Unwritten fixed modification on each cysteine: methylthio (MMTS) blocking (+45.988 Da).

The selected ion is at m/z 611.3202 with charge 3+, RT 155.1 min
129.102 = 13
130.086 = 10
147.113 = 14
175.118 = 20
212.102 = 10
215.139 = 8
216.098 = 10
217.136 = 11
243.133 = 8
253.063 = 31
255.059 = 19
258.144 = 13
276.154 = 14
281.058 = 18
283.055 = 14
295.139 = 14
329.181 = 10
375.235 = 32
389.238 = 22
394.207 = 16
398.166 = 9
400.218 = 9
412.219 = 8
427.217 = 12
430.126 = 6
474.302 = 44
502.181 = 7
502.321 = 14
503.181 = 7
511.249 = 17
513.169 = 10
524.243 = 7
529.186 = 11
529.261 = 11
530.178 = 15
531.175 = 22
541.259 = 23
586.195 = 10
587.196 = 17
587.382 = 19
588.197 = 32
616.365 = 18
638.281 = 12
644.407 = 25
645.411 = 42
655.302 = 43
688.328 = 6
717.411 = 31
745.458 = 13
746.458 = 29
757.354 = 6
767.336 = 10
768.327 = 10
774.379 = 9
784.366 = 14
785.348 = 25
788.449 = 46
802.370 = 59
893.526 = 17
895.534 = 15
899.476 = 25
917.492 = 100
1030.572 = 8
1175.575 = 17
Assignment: NPTVENFIEATNLLEK
P(correct): 0.99
Modifications: none
Elemental formula: C81H130N20O28
Monoisotopic mass: 1830.9363 Da
Mass error: +1.3 ppm
Intensity explained: 52%
Bond coverage: 13 of 15
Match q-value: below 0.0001
Source protein: Mitochondrial import receptor subunit TOM70 (TOM70, P07213)
Protein positions: 518-533
Protein's organism: Saccharomyces cerevisiae
Measured neutral mass: 1830.939 Da
Order not fixed by the main ion series: N1-P2, T3-V4
Marked peaks:
m/z 129.102: y1-H2O
m/z 130.086: y1-NH3
m/z 147.113: y1
m/z 212.102: b2
m/z 215.139: internal IE-CO
m/z 216.098: internal TN
m/z 243.133: internal IE
m/z 258.144: y2-H2O
m/z 276.154: y2
m/z 295.139: b3-H2O
m/z 329.181: internal TNL
m/z 389.238: y3
m/z 394.207: b4-H2O
m/z 400.218: internal ATNL
m/z 412.219: b4
m/z 427.217: internal PTVE
m/z 502.321: y4
m/z 541.259: b5
m/z 616.365: y5
m/z 638.281: b6-NH3
m/z 655.302: b6
m/z 688.328: internal PTVENF
m/z 717.411: y6
m/z 774.379: a7
m/z 784.366: b7-H2O
m/z 785.348: b7-NH3
m/z 788.449: y7
m/z 802.370: b7
m/z 899.476: y8-H2O
m/z 917.492: y8
m/z 1030.572: y9

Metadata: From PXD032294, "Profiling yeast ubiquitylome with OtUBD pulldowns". The sample under study is from Saccharomyces cerevisiae. Conditions of this sample: material: whole cell lysate, affinity pulldown eluate; medium: YPD; time: mid-exponential phase. enzyme=trypsin. Acquired on Q Exactive.